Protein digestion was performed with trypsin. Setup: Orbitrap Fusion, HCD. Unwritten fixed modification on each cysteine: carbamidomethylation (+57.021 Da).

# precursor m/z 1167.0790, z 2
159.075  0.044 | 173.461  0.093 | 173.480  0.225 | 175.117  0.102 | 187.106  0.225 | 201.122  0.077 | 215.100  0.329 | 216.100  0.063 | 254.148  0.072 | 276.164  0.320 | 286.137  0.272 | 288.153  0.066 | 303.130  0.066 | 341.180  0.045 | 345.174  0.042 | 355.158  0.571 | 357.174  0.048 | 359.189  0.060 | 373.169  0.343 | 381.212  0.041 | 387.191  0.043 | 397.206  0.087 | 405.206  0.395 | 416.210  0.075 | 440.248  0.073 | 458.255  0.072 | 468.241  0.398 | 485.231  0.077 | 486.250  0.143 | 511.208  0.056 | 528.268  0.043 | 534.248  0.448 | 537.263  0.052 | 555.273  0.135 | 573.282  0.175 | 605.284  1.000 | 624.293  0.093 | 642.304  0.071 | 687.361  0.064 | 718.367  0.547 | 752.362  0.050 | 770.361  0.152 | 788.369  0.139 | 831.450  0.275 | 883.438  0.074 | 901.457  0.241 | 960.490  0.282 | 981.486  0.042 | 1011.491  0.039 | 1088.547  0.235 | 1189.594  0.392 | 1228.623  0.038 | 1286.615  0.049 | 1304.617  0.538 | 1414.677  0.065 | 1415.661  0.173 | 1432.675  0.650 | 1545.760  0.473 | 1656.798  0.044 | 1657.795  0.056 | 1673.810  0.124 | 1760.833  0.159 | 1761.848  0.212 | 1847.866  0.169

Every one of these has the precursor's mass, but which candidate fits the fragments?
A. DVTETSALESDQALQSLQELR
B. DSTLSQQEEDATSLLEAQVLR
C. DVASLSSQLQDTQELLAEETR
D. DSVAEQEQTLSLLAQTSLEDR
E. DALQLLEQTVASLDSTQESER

Answer: C
b and y ions with a match: 2 for A, 1 for B, 23 for C, 2 for D and 1 for E.

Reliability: 0.99
Peak labels: 175.117 (y1), 276.164 (y2), 405.206 (y3), 534.248 (y4), 605.284 (y5), 718.367 (y6), 831.450 (y7), 960.490 (y8), 1088.547 (y9), 1189.594 (y10), 1304.617 (y11), 1432.675 (y12), 1545.760 (y13), 1673.810 (y14), 1760.833 (y15), 1847.866 (y16), 215.100 (b2), 286.137 (b3), 373.169 (b4), 486.250 (b5), 573.282 (b6), 788.369 (b8), 901.457 (b9), 387.191 (y3-H2O), 1286.615 (y11-H2O), 1414.677 (y12-H2O), 1415.661 (y12-NH3), 1656.798 (y14-NH3), 355.158 (b4-H2O), 468.241 (b5-H2O), 555.273 (b6-H2O), 642.304 (b7-H2O), 770.361 (b8-H2O), 883.438 (b9-H2O), 1011.491 (b10-H2O), 187.106 (a2), 345.174 (a4), 458.255 (a5), 159.075 (AS internal), 201.122 (SL internal), 288.153 (SLS internal), 303.130 (SSQ internal), 357.174 (LQD internal), 359.189 (ASLS internal), 416.210 (LSSQ internal), 485.231 (QLQD internal), 1657.795 (y14-NH3 isotope), 1761.848 (y15 isotope)